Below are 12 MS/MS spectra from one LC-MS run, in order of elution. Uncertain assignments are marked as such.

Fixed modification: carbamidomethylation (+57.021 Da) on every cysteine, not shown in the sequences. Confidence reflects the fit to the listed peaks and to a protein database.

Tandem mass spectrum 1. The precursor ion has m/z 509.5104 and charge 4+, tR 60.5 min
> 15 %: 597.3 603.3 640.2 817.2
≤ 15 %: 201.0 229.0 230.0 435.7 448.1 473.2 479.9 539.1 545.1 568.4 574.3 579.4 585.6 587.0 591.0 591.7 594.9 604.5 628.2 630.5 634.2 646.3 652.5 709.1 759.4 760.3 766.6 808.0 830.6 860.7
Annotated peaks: a2 (201.0); b2 (229.0); y14^3 (545.1); y15^3 (574.3); y16^3 (603.3); y17-H2O^3 (640.2); y17^3 (646.3); y11^2 (652.5); y12^2 (709.1); y14^2 (817.2); y15^2 (860.7)
Hits:
1. VESSDTIDNVKSKIQDKE (99%)
PTMs: none; Precursor mass error: +0.4 ppm; Bond coverage: 6 of 17; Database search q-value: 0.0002

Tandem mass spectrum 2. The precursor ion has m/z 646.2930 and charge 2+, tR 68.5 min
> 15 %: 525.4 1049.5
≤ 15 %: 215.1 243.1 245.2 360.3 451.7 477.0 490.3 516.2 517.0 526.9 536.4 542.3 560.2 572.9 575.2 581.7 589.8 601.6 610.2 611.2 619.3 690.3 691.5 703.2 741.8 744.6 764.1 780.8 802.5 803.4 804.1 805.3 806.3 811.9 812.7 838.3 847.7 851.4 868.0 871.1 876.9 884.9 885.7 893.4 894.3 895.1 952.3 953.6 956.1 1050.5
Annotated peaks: b2 (243.1); y4 (490.3); y9^2 (525.4); b10^2 (572.9); y10^2 (589.8); y5 (619.3); y6 (690.3); y6 iso1 (691.5); y7 (805.3); y7 iso1 (806.3); y8 (952.3); y9 (1049.5); y9 iso1 (1050.5)
Hits:
1. IEPFDAEGERE (98%)
PTMs: none; Precursor mass error: -1.1 ppm; Bond coverage: 8 of 10; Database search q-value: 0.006

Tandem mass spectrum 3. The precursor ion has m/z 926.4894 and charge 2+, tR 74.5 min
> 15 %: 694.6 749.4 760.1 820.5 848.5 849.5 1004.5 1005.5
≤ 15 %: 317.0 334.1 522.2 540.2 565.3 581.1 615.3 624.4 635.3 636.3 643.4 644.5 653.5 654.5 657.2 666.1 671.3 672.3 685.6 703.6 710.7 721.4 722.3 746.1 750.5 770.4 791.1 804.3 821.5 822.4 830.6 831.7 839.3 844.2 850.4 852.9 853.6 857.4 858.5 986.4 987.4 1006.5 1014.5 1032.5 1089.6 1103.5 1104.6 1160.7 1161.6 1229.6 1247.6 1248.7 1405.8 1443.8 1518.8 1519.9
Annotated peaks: y2 (334.1); b5 (565.3); b6 (636.3); b15-H2O^2 (694.6); b15^2 (703.6); a7 (721.4); b7 (749.4); b7 iso1 (750.5); b16^2 (760.1); a8 or y8 (820.5); b8-NH3 (831.7); b8 (848.5); b8 iso1 (849.5); y10-H2O (986.4); y10-H2O iso1 (987.4); y10 (1004.5); y10 iso1 (1005.5); b10-H2O (1014.5); b10 (1032.5); b11 (1089.6); y11 (1103.5); y11 iso1 (1104.6); b12 (1160.7); b12 iso1 (1161.6); b13-H2O (1229.6); b13 (1247.6); b13 iso1 (1248.7); b15 (1405.8); y14 (1443.8); b16 (1518.8); b16 iso1 (1519.9)
Hits:
1. TGIHRAIVPSGASTGIWE (99%)
PTMs: none; Precursor mass error: +0.2 ppm; Bond coverage: 11 of 17; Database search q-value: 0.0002

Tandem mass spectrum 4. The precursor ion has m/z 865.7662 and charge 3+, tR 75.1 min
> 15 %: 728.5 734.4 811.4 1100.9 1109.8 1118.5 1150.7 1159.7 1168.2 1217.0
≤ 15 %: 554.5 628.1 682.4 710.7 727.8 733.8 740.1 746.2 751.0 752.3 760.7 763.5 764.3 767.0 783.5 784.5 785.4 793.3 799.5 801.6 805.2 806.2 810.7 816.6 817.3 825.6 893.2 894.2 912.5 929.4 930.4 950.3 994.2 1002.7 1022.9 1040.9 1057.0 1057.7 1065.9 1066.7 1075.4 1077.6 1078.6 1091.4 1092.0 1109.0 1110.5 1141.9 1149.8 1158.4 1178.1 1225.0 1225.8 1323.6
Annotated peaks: b7-H2O (783.5); y9 (793.3); b7 (801.6); b8 (929.4); b18^2 (1002.7); b21^2 (1118.5); y13 (1323.6)
Hits:
1. QLKTTNDKPVFFVFHGGSGSSVNE (90%)
PTMs: none; Precursor mass error: +0.1 ppm; Bond coverage: 6 of 23; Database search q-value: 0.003

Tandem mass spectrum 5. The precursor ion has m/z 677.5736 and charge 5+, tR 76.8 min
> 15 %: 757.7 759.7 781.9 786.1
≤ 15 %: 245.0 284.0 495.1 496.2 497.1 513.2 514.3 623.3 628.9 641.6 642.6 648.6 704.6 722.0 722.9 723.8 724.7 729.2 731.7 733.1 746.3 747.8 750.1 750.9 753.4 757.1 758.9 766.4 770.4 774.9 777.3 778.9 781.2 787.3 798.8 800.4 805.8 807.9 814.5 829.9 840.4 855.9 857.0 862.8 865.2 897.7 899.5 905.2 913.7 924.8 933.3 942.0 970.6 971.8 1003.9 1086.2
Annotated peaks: y2 (245.0); y7-NH3 (753.4); b15^2 (759.7); b8 (800.4)
Hits:
1. GTRTTPSVVAFTKDGERLVGVSAKRQAVINPE (90%)
PTMs: none; Precursor mass error: -0.1 ppm; Bond coverage: 3 of 31; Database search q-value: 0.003

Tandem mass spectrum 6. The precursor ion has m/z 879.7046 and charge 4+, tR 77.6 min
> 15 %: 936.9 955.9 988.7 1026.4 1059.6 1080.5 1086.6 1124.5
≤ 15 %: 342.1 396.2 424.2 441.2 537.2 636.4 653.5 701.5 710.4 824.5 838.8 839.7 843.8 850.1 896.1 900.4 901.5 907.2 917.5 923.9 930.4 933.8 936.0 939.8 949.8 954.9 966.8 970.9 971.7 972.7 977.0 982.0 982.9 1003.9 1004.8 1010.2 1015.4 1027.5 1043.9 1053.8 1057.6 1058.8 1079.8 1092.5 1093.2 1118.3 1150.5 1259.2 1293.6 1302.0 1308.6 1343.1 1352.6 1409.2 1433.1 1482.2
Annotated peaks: b4 (342.1); b5-NH3 (424.2); b5 (441.2); b7-NH3 (636.4); b7 (653.5); b8 (710.4); b10 (824.5); b15-H2O (1293.6)
Hits:
1. AGNVVIVGGGDTATVAKKYGKEDALSHVSTGGGASLE (90%)
PTMs: none; Precursor mass error: -0.3 ppm; Bond coverage: 5 of 36; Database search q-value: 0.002

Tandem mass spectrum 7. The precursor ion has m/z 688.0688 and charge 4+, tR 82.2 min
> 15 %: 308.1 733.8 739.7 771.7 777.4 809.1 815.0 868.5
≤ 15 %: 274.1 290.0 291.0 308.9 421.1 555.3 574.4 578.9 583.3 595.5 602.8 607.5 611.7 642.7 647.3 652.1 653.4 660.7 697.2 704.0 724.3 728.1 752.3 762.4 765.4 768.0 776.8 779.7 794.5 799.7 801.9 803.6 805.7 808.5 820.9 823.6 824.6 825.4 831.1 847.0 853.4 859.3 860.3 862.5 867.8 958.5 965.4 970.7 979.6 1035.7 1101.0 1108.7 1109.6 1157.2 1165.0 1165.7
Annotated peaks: y2-H2O (290.0); y2 (308.1); y3 (421.1); b20^3 (739.7); b21^3 (777.4); b22^3 (815.0); b23-H2O^3 or b23-NH3^3 (862.5); b23^3 or y23-H2O^3 (868.5); y8 (965.4); b20^2 (1108.7)
Hits:
1. QGAGHYVKMVHNGIEYGDMQLICE (90%)
PTMs: only the fixed ones; Precursor mass error: +0.1 ppm; Bond coverage: 4 of 23; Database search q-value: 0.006

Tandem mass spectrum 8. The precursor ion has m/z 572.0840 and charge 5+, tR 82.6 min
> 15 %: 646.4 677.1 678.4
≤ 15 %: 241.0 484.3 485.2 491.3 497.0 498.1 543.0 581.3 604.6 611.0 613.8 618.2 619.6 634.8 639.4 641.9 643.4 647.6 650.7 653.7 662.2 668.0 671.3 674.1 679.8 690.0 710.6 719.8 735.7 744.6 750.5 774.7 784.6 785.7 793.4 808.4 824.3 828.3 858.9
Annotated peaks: b13^2 (619.6); b14^2 (677.1)
Hits:
1. VKATAGDTHLGGEDFDSRLVNHFIQE (90%)
PTMs: none; Precursor mass error: -0.1 ppm; Bond coverage: 2 of 25; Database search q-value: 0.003

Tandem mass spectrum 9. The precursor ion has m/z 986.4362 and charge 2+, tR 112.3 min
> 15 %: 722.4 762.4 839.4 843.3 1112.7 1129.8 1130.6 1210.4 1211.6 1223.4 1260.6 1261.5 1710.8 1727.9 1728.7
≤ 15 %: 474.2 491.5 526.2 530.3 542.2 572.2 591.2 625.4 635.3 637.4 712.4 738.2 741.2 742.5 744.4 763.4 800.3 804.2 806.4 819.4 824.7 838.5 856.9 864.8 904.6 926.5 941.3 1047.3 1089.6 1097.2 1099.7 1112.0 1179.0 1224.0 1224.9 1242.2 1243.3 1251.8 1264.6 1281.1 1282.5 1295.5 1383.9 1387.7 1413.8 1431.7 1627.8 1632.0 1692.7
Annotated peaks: b6 (542.2); y5-H2O (572.2); b8 (712.4); y7-H2O (744.4); y7 (762.4); y7 iso1 (763.4); b9 (843.3); b11 (1047.3); y10 (1129.8); b12 (1210.4); y11 (1260.6); y11 iso1 (1261.5); b13-NH3 (1264.6); b17-NH3 (1710.8); b17 (1727.9)
Hits:
1. LGAGDQGIMFGYATDETPE (90%)
PTMs: none; Precursor mass error: +0.5 ppm; Bond coverage: 6 of 18; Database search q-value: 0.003

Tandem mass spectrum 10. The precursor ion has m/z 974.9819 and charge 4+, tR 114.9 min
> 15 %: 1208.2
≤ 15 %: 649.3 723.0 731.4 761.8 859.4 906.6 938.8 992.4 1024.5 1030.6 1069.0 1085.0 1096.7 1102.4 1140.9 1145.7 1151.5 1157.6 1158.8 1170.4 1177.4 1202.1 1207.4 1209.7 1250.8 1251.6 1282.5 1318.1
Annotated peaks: none made
Hits:
1. EKFNPSEKVISNASCTTNCLAPLAKVINDTFGIEE (60%)

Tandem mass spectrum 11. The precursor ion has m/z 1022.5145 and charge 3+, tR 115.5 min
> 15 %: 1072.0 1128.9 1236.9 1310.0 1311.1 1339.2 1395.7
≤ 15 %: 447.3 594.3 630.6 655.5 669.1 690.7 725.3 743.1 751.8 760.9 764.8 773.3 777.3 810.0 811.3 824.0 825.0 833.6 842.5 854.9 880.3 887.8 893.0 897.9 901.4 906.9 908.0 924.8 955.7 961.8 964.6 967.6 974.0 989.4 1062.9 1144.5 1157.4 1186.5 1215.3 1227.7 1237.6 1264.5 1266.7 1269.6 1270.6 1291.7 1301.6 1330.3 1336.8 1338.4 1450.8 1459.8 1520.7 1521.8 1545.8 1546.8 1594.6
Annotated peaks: y4 (447.3); y5 (594.3); b14^2 (760.9); b8-H2O (842.5); b20^2 (1072.0); b21^2 (1128.9); b23^2 (1236.9); y11 (1264.5); b24^2 (1310.0); y24-H2O^2 or y24-NH3^2 (1311.1); b12 (1336.8); b27^2 (1459.8); b14 (1520.7); b14 iso1 (1521.8); y14 (1545.8); y14 iso1 (1546.8)
Hits:
1. KVISNASCTTNCLAPLAKVINDTFGIEE (90%)
PTMs: only the fixed ones; Precursor mass error: +0.2 ppm; Bond coverage: 8 of 27; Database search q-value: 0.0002

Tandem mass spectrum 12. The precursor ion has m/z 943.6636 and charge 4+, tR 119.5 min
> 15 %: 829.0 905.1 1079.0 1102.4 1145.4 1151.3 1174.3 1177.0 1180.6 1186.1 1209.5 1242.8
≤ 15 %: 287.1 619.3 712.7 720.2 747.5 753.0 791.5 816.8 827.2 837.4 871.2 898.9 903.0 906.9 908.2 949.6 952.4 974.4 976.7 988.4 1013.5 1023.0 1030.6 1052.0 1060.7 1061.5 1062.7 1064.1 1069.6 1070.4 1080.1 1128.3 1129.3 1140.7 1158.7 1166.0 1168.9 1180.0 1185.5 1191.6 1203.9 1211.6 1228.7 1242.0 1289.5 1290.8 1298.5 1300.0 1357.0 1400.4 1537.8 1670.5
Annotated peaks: b7 (837.4); b8 (952.4); y9 (974.4); b18-H2O^2 (1013.5); y10 (1061.5); b19^2 (1079.0); b21-H2O^2 or b21-NH3^2 (1177.0); b32^3 (1180.0); y32^3 (1180.6); b21^2 (1185.5); b10 (1211.6); b22^2 (1242.0); y12 (1289.5)
Hits:
1. MTDDDMKDMKEPADGTDFLVNLIDSPGHVDFSSE (90%)
PTMs: none; Precursor mass error: -0.6 ppm; Bond coverage: 10 of 33; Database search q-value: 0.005

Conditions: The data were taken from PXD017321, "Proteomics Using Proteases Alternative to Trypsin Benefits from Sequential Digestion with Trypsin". The sample under study is from Schizosaccharomyces pombe OY26. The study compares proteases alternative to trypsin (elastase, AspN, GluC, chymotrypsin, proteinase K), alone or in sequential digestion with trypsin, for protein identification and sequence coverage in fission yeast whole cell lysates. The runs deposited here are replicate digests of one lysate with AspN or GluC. Protein cleavage by Glu-C. These are CID spectra acquired on LTQ Orbitrap Elite. Expect fragment mass errors of up to 0.5 m/z.